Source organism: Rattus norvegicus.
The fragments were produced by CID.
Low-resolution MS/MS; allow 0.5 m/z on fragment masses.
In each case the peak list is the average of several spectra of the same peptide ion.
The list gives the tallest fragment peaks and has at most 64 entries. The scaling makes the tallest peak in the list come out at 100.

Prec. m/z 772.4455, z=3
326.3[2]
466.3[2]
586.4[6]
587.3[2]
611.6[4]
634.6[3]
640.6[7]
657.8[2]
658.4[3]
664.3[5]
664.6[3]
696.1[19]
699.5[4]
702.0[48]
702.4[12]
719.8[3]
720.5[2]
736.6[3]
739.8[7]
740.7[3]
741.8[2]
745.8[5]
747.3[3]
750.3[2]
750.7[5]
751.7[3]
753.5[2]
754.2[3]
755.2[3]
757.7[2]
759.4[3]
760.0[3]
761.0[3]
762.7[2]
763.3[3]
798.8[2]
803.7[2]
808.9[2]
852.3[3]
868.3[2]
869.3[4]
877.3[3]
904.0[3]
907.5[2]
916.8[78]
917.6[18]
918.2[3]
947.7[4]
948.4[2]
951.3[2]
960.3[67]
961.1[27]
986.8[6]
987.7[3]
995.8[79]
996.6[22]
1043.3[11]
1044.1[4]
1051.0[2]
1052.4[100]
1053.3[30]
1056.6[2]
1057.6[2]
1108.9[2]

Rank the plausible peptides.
{"VLLASPELHEAVEEVLPTLKK": "near certain"}

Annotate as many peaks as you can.
y5 = 586.4, y6 = 699.5, y9 = 1056.6, y14(2+) = 803.7, y16(2+) = 916.8, y17(2+) = 960.3, y18(2+) = 995.8, y19(2+) = 1052.4, y19(3+) = 702.0, b3 = 326.3, y19-H2O(2+) = 1043.3, b5-H2O = 466.3, y19-H2O(3+) or y19-NH3(3+) = 696.1, y5+i = 587.3